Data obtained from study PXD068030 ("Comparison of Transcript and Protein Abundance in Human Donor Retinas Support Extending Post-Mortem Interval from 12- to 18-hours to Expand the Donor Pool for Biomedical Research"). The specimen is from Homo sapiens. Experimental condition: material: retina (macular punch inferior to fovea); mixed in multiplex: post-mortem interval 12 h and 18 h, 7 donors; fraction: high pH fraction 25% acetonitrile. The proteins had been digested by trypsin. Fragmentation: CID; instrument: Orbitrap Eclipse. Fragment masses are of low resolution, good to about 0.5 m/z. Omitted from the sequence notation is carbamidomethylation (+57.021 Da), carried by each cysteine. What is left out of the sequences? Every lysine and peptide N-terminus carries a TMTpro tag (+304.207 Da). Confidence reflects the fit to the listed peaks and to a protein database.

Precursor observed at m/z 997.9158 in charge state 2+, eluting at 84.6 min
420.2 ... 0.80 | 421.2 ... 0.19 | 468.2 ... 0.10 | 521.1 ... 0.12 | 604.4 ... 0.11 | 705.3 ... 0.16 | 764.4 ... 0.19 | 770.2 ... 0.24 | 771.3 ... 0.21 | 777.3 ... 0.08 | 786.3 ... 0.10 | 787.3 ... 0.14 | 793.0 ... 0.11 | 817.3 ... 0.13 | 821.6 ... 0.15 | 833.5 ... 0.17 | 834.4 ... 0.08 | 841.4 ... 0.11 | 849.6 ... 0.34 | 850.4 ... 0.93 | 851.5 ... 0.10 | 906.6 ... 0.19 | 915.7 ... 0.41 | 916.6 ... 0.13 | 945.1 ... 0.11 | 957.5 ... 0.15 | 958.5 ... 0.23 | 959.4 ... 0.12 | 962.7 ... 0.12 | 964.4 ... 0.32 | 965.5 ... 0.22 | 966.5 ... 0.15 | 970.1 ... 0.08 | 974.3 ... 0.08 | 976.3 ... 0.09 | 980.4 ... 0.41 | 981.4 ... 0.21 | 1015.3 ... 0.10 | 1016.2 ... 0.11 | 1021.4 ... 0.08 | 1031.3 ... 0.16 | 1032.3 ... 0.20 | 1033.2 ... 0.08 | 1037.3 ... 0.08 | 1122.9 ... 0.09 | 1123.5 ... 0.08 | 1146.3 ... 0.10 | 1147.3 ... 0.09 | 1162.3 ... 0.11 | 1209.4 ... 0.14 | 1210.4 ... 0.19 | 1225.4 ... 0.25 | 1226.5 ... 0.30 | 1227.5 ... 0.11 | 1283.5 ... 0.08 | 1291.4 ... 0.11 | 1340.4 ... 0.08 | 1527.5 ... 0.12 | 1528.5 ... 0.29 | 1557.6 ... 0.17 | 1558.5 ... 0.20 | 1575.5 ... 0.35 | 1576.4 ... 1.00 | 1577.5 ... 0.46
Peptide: DPGMGAMGGM[+15.9949]GGGMGGGMF
Conf.: possible
Next best: DPGMGAMGGMGGGM[+15.9949]GGGMF - unlikely; DPGMGAM[+15.9949]GGMGGGMGGGMF - unlikely
Positional isomers that this scan does not fully resolve.
Source protein: 60 kDa heat shock protein, mitochondrial (HSPD1, P10809) | Position in protein: 555-573
Annotation (top candidate):
420.2 ... 0.80 b1 | 421.2 ... 0.19 b1 13C | 468.2 ... 0.10 y5 | 521.1 ... 0.12 unassigned | 604.4 ... 0.11 unassigned | 705.3 ... 0.16 b4 | 764.4 ... 0.19 unassigned | 770.2 ... 0.24 y9 | 771.3 ... 0.21 unassigned | 777.3 ... 0.08 unassigned | 786.3 ... 0.10 unassigned | 787.3 ... 0.14 unassigned | 793.0 ... 0.11 unassigned | 817.3 ... 0.13 unassigned | 821.6 ... 0.15 unassigned | 833.5 ... 0.17 b6 | 834.4 ... 0.08 b6 13C | 841.4 ... 0.11 unassigned | 849.6 ... 0.34 unassigned | 850.4 ... 0.93 unassigned | 851.5 ... 0.10 unassigned | 906.6 ... 0.19 unassigned | 915.7 ... 0.41 unassigned | 916.6 ... 0.13 unassigned | 945.1 ... 0.11 unassigned | 957.5 ... 0.15 unassigned | 958.5 ... 0.23 unassigned | 959.4 ... 0.12 unassigned | 962.7 ... 0.12 unassigned | 964.4 ... 0.32 b7 | 965.5 ... 0.22 b7 13C | 966.5 ... 0.15 unassigned | 970.1 ... 0.08 unassigned | 974.3 ... 0.08 y11 | 976.3 ... 0.09 unassigned | 980.4 ... 0.41 unassigned | 981.4 ... 0.21 unassigned | 1015.3 ... 0.10 unassigned | 1016.2 ... 0.11 unassigned | 1021.4 ... 0.08 b8 | 1031.3 ... 0.16 y12 | 1032.3 ... 0.20 unassigned | 1033.2 ... 0.08 unassigned | 1037.3 ... 0.08 unassigned | 1122.9 ... 0.09 unassigned | 1123.5 ... 0.08 unassigned | 1146.3 ... 0.10 unassigned | 1147.3 ... 0.09 unassigned | 1162.3 ... 0.11 y13 | 1209.4 ... 0.14 unassigned | 1210.4 ... 0.19 unassigned | 1225.4 ... 0.25 b10 | 1226.5 ... 0.30 unassigned | 1227.5 ... 0.11 unassigned | 1283.5 ... 0.08 unassigned | 1291.4 ... 0.11 unassigned | 1340.4 ... 0.08 unassigned | 1527.5 ... 0.12 b14 | 1528.5 ... 0.29 unassigned | 1557.6 ... 0.17 y18-18 | 1558.5 ... 0.20 unassigned | 1575.5 ... 0.35 y18 | 1576.4 ... 1.00 unassigned | 1577.5 ... 0.46 unassigned